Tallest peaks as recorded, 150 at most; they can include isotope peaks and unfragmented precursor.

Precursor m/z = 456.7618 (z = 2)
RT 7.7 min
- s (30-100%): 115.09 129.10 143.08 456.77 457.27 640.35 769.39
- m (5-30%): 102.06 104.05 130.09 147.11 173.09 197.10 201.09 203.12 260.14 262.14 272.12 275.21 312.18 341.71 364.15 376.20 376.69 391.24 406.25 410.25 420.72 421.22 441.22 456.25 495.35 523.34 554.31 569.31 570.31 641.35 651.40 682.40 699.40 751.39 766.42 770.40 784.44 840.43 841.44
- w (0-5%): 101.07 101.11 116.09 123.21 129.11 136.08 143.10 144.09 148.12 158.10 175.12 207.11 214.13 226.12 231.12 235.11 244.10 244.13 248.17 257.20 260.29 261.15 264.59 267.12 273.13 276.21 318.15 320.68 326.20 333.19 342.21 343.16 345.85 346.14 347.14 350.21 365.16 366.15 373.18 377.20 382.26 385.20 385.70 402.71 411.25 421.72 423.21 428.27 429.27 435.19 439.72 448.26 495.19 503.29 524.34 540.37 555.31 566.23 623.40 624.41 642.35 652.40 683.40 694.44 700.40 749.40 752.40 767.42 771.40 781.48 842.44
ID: MVKLEHR (confidence 99%)
Monoisotopic mass: 911.5011 Da | Error: +8.7 ppm | Matched intensity: 14% | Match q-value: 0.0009 | Protein: Methyl coenzyme M reductase, component A2 (atwA, Q6LZK7) | Taxon: Methanococcus maripaludis | Observed mass: 911.509 Da | Order not fixed by the main ion series: none
Assigned peaks: 101.11 (imm(K)); 102.06 (imm(E)); 104.05 (imm(M)); 129.11 (imm(R)); 175.12 (y1); 203.12 (a2); 231.12 (b2); 312.18 (y2); 333.19 (y5-NH3++); 341.71 (y5++); 342.21 (y5++ 13C); 391.24 (y6++); 423.21 (y3-H2O); 441.22 (y3); 448.26 (p-NH3++); 554.31 (y4); 555.31 (y4 13C); 682.40 (y5); 683.40 (y5 13C); 781.48 (y6)
Probably mixed in: AAEAYMKK [z=2] - 143.08 (b2); 147.11 (y1); 272.12 (b3); 275.21 (y2); 343.16 (b4); 406.25 (y3); 569.31 (y4); 640.35 (y5); 769.39 (y6); 840.43 (y7)

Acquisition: The study's record names Nitratidesulfovibrio vulgaris str. Hildenborough and Methanococcus maripaludis S2. Sample details: material: whole cells; medium: CCMA medium, anaerobic, 37 °C; time: stationary phase. The protein sample was treated with trypsin for digestion. Mass spectrometer Orbitrap Exploris 480, fragmentation HCD.